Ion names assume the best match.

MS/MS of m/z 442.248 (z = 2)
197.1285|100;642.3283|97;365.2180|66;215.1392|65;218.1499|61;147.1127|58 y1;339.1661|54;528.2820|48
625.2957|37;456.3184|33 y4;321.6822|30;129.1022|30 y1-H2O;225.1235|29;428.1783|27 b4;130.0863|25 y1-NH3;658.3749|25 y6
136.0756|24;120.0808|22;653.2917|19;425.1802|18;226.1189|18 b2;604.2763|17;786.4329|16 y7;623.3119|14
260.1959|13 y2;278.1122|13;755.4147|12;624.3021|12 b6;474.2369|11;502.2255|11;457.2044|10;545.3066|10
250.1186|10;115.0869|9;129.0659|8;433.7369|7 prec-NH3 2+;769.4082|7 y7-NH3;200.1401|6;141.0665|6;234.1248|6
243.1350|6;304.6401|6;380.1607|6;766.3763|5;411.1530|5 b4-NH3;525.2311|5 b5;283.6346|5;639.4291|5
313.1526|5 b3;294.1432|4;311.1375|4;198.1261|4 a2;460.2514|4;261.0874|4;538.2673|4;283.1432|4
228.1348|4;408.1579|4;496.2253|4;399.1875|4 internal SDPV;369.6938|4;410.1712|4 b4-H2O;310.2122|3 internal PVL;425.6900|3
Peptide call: PQSDPVLK
Estimated confidence: secure, 99%
Lower-ranked matches: none found
Elemental formula: C39H66N10O13; Calculated monoisotopic mass: 882.4811 Da; Explained intensity: 25%; Backbone bonds with an ion: 7 of 7; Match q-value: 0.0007; Protein's organism: Homo sapiens; Measured neutral mass: 882.481 Da; Termini: one end was not made by the enzyme

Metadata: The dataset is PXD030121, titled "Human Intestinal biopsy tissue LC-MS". The sample analysed here came from Homo sapiens. Biopsy ground in liquid nitrogen, TCA/acetone precipitation, urea solubilisation, reduction/alkylation, trypsin digestion; EASY-nLC 1200 nanoflow LC, Orbitrap Exploris 480, label-free. Experimental condition: material: colon biopsy tissue; clinical group: severe ulcerative colitis; treatment: none (no infliximab history). The proteins had been digested by trypsin. Instrument and fragmentation method: Orbitrap Exploris 480, HCD.